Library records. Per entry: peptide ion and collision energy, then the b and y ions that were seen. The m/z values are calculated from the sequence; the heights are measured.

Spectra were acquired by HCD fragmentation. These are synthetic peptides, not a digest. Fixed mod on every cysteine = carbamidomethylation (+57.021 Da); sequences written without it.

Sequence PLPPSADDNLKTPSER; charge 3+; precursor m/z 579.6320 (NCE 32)
175.119 7 y1
211.144 16 b2
244.627 2 y4^2
295.151 2 y5^2
359.198 4 y6^2
472.762 6 y8^2
488.246 32 y4
530.275 5 y9^2
587.789 2 y10^2
589.294 33 y5
623.307 6 y11^2
666.823 19 y12^2
715.350 79 y13^2
717.389 14 y6
763.876 100 y14^2
830.473 2 y7
944.516 5 y8
1059.543 4 y9
1174.570 2 y10
1332.639 2 y12
1429.692 2 y13

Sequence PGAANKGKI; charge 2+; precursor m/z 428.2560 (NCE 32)
132.102 7 y1
155.081 49 b2
226.119 41 b3
260.197 10 y2
297.156 21 b4
317.218 11 y3
351.219 2 y7^2
362.709 35 b8^2
379.730 7 y8^2
411.199 4 b5
445.313 16 y4
539.294 8 b6
559.356 14 y5
596.315 7 b7
630.393 18 y6
701.430 25 y7
724.410 5 b8
758.452 100 y8

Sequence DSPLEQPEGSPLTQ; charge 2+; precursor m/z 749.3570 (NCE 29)
147.076 62 y1
203.066 2 b2
248.124 75 y2
300.119 10 b3
361.208 1 y3
413.203 25 b4
458.261 70 y4
542.246 33 b5
545.293 7 y5
602.314 5 y6
670.304 28 b6
731.357 3 y7
767.357 1 b7
828.410 100 y8
896.400 3 b8
953.421 2 b9
956.468 14 y9
1040.453 11 b10
1085.511 3 y10
1250.590 4 b12
1351.638 2 b13